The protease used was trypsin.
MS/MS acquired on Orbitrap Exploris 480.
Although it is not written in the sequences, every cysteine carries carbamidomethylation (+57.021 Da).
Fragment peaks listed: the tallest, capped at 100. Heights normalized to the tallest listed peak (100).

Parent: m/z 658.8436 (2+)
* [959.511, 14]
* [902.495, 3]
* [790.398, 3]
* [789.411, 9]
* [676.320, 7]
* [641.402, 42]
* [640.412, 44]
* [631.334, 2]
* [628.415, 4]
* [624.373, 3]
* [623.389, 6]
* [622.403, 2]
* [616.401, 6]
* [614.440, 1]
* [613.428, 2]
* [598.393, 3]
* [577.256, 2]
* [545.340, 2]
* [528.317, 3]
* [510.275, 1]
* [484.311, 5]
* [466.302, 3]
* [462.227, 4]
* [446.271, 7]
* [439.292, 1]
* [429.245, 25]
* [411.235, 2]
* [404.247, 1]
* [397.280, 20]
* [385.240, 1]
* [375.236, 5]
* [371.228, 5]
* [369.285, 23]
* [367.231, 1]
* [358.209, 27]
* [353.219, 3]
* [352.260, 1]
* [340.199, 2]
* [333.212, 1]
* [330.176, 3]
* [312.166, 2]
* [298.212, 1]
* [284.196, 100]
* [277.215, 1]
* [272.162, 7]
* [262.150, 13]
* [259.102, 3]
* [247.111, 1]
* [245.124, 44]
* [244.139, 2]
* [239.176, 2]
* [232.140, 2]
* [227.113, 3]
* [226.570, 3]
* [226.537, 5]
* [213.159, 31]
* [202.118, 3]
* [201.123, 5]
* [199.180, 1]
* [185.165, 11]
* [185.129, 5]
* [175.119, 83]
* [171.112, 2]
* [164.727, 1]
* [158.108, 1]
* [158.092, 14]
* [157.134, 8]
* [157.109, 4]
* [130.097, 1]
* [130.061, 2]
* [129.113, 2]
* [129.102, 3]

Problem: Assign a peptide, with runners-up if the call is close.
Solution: GSGGVGLIVDTEGR [almost certain]

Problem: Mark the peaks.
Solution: 175.119: y1+ +R | 232.140: y2+ +G | 462.227: y4+ +TE | 577.256: y5+ +D | 676.320: y6+ +V | 789.411: y7+ +I | 902.495: y8+ +L | 959.511: y9+ +G | 259.102: b4+ | 157.109: y1-H2O+ | 158.092: y1-NH3+ | 510.275: b7-H2O+ | 284.196: internal-GLI | 129.113: immonium R